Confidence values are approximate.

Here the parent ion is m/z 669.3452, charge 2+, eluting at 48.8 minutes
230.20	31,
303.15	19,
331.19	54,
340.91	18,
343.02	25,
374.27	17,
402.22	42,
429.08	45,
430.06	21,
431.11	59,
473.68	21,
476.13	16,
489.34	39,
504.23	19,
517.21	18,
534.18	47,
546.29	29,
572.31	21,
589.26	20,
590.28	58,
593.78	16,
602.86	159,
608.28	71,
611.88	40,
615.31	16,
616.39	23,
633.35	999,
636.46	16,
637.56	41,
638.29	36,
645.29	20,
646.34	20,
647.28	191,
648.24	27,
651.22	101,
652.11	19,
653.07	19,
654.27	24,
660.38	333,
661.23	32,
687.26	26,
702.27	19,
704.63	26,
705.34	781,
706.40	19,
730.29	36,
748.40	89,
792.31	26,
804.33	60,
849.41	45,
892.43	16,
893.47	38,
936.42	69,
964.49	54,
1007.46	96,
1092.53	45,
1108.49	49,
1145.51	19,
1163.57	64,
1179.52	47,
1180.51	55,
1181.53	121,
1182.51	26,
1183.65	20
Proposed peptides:
#1 [+229.1629]-TASTN[+0.9840]STAQAR, probability 99%
Monoisotopic mass: 1336.6786 Da | Bond coverage: 10 of 10 | Species: Rattus norvegicus
What each peak is: y6 633.35 | b5 705.34 | precursor-H2O++ 660.38 | y10 1007.46 | y7 748.40 | b10 1163.57 | b4 590.28 | b8 964.49 | b1 331.19 | y8 849.41 | b9 1092.53 | b2 402.22 | b3 489.34 | b7 893.47 | y7-H2O 730.29 | y5 546.29 | b6 792.31 | b5-H2O 687.26 | b4-H2O 572.31 | b5 M+1 706.40 | b10-H2O 1145.51 | y6-H2O 615.31

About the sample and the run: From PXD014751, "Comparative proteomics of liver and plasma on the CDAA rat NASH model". Organism: Rattus norvegicus. Sample conditions: strain: Han Wistar (RjHan:WI); time: 12 weeks on diet; diet: CDAA and CSAA animals mixed in one TMT plex. Cleaved with trypsin. Fragmentation by CID; spectra measured on Orbitrap Fusion Lumos. MS2 resolution: low (0.5 m/z tolerance).